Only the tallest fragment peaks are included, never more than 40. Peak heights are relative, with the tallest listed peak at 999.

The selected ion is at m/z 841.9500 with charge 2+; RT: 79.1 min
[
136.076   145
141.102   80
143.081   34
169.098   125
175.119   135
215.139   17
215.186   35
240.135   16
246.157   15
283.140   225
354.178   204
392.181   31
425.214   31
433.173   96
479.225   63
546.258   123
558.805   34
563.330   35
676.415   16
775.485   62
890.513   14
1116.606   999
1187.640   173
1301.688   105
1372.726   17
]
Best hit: AAAPANAPEDVIAFVAR
Confidence: 0.99
Formula: C75H119N21O23
Calculated mass: 1681.8788 Da
Intensity explained: 83%
Bond coverage: 11 of 16
Observed mass: 1681.885 Da
Residues whose order the peaks leave open: A3-P4, P8-E9, A13-V15
Assignments: y1 = 175.119; y2 = 246.157; y5 = 563.330; y6 = 676.415; y7 = 775.485; y8 = 890.513; y10 = 1116.606; y10(2+) = 558.805; y11 = 1187.640; y12 = 1301.688; y13 = 1372.726; b2 = 143.081; b6-NH3 = 479.225; internal AP-CO = 141.102; internal AP = 169.098; internal AAP = 240.135; internal PAN = 283.140; internal APAN = 354.178

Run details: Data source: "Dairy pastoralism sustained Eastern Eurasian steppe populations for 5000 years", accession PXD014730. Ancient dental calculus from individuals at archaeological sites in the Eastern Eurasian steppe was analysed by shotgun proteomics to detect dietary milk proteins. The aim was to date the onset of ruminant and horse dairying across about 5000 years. Experimental condition: organism: Homo sapiens (ancient); material: dental calculus; extract: demineralized, SP3 protein extraction. The digest was prepared with trypsin. Measured on Q Exactive.